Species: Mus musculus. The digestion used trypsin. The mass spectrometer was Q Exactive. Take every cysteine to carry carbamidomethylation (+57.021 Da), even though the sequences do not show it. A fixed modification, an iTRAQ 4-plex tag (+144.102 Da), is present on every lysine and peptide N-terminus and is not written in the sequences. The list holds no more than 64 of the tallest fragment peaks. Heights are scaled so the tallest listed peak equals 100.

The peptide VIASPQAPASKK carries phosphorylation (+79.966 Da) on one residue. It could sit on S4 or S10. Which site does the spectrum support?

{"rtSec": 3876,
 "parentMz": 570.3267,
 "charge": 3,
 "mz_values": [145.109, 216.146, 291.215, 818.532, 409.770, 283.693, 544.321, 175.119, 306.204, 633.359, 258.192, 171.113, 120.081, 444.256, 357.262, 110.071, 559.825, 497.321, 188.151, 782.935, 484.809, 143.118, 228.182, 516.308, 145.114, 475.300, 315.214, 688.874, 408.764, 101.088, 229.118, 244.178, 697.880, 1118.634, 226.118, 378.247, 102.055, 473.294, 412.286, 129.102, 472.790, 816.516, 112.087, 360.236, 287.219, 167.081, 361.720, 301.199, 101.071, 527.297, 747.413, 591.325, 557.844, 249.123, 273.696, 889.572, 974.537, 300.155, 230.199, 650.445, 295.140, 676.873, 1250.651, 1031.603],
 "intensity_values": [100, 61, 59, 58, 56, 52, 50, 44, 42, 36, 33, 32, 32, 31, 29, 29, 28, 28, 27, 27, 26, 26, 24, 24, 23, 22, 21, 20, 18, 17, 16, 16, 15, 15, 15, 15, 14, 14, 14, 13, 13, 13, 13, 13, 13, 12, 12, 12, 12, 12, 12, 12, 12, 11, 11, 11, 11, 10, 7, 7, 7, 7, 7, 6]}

The evidence from y5^2+ at 409.770, y8^2+ at 557.844 and y5 at 818.532 fits S4 and not S10. The answer is S4, corresponding to VIAS[Phospho]PQAPASKK.

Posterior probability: 0.98
Peak identities: 101.071 [Imm-Q]; 145.109 [cleaved tag]; 244.178 [b1]; 273.696 [y2-NH3^2+]; 291.215 [y1]; 357.262 [b2]; 409.770 [y5^2+]; 497.321 [b4-H3PO4]; 557.844 [y8^2+]; 650.445 [y3]; 818.532 [y5]; 889.572 [y6]